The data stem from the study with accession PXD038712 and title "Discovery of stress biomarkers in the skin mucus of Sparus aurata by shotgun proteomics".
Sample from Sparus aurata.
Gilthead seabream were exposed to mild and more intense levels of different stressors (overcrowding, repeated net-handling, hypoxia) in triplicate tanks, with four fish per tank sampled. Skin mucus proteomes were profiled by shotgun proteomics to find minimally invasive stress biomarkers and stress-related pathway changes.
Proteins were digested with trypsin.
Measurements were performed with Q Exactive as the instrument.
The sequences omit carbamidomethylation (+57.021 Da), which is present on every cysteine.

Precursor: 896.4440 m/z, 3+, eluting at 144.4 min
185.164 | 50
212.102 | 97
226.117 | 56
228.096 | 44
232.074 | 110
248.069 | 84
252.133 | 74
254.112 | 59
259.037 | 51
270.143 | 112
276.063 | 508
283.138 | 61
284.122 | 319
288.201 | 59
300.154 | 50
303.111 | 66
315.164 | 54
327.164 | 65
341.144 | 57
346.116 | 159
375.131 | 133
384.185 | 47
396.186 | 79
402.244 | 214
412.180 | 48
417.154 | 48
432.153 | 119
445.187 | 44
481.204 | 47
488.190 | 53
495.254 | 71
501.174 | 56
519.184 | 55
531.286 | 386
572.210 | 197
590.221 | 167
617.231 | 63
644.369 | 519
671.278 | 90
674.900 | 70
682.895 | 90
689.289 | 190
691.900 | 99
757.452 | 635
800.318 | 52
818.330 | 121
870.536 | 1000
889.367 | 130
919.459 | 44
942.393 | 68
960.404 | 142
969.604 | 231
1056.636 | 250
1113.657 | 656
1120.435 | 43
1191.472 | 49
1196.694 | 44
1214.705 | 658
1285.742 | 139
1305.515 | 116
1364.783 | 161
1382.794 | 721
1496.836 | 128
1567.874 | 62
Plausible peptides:
- DCVGSAVEAACANPATGSVILLENLR	0.99
Modified residues: only the fixed ones; Error: +1.8 ppm; Explained intensity: 89%; Protein match: Phosphoglycerate kinase (PGK2, A0A671UGW5); Species: Sparus aurata; Order taken from the database: D1-C2, L25-R26
Fragment ions:
- int. NP, 212.10
- int. AC, 232.07
- a2, 248.07
- int. PAT-H2O, 252.13
- int. PAT, 270.14
- b2, 276.06
- int. ANP, 283.14
- y2, 288.20
- int. AVE, 300.15
- int. AAC, 303.11
- int. VGSA, 315.16
- int. PATG, 327.16
- int. CAN, 346.12
- b3, 375.13
- int. NPAT, 384.19
- y3, 402.24
- int. ACAN, 417.15
- b4, 432.15
- b5-H2O, 501.17
- b5, 519.18
- y4, 531.29
- b6-H2O, 572.21
- b6, 590.22
- y5, 644.37
- b7-H2O, 671.28
- y13-H2O++, 682.90
- b7, 689.29
- y13++, 691.90
- y6, 757.45
- b8-H2O, 800.32
- b8, 818.33
- y7, 870.54
- b9, 889.37
- b10-H2O, 942.39
- b10, 960.40
- y8, 969.60
- y9, 1056.64
- y10, 1113.66
- b11, 1120.44
- b12, 1191.47
- y11-H2O, 1196.69
- y11, 1214.71
- y12, 1285.74
- b13, 1305.52
- y13-H2O, 1364.78
- y13, 1382.79
- y14, 1496.84
- y15, 1567.87